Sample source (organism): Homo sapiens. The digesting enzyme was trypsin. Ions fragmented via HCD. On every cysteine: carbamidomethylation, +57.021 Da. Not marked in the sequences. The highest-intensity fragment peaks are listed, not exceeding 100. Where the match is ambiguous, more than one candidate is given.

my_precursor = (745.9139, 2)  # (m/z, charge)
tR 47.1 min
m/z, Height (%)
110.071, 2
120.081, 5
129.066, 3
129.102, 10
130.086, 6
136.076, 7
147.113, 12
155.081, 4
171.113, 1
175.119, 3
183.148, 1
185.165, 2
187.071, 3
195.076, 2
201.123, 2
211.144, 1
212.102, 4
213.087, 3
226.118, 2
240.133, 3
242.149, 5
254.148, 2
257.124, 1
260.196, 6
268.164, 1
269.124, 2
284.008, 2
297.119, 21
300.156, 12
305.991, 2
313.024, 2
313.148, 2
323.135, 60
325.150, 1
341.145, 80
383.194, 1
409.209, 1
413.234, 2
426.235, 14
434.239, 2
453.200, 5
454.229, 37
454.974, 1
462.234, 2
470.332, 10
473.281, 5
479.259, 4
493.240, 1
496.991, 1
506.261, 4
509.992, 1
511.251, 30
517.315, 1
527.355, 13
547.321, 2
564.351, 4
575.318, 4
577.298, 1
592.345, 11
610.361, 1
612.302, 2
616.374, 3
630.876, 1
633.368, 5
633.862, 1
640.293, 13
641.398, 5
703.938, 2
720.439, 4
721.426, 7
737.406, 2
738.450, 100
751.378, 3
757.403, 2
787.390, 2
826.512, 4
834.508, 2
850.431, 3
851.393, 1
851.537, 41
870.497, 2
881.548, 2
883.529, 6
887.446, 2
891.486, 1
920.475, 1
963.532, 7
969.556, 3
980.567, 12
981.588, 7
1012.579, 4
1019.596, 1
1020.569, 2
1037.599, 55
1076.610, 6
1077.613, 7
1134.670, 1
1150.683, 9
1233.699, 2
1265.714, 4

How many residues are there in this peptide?
Its length is 14 residues.

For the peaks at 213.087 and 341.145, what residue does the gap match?
Delta = 128.058; match: glutamine (Q) (residue mass 128.059).

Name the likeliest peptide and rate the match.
{"[Gln->pyro-Glu]-QTQLGELPNGPLLK": "confident"}

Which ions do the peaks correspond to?
- y1-H2O, 129.102
- y1-NH3, 130.086
- y1, 147.113
- GP internal, 155.081
- LG internal, 171.113
- LP-CO internal, 183.148
- GE internal, 187.071
- b2-H2O, 195.076
- LP internal, 211.144
- PN internal, 212.102
- b2, 213.087
- QL internal, 242.149
- y2, 260.196
- GPL internal, 268.164
- PNG internal, 269.124
- LGE internal, 300.156
- a3, 313.148
- b3-H2O, 323.135
- b3, 341.145
- a4, 426.235
- b4, 454.229
- y4, 470.332
- PNGPL internal, 479.259
- b5-H2O, 493.240
- b5, 511.251
- y5, 527.355
- PNGPLL internal, 592.345
- a6, 612.302
- b6, 640.293
- y6, 641.398
- y7-NH3, 721.426
- precursor-NH3^2, 737.406
- y7, 738.450
- y8-NH3, 834.508
- b8, 850.431
- y8, 851.537
- y10-H2O, 1019.596
- y10-NH3, 1020.569
- y10, 1037.599
- y11, 1150.683

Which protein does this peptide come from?
Tubby-related protein 4 (TULP4, Q9NRJ4), residues 307 to 320.

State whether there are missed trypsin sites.
Count: 0.